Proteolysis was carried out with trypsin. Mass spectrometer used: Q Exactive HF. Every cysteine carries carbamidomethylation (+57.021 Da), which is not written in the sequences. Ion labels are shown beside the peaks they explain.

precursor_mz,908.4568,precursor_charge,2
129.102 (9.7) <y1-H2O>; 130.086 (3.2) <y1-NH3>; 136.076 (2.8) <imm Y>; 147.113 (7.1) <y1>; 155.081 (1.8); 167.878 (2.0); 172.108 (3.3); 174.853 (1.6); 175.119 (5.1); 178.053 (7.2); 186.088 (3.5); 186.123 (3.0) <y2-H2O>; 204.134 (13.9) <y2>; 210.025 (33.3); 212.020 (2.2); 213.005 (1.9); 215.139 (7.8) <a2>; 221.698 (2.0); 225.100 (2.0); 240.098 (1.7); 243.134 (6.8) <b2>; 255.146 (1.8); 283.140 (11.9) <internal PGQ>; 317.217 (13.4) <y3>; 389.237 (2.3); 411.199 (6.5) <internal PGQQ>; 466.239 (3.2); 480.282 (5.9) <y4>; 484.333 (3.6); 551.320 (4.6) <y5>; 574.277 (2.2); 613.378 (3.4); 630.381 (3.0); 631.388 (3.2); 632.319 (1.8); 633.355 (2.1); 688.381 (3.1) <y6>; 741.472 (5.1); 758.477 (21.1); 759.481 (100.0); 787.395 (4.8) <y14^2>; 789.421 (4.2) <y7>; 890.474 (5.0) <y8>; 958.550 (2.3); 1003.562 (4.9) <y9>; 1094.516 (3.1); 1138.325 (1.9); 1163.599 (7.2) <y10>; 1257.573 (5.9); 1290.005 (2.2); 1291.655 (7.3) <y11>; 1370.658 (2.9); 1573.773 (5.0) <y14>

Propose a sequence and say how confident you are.
  LEPGQQCLTTHAYLGK | near certain, 99%

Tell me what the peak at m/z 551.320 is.
That's y5 at m/z 551.320, in other words the last 5 residues (AYLGK), charge 1+.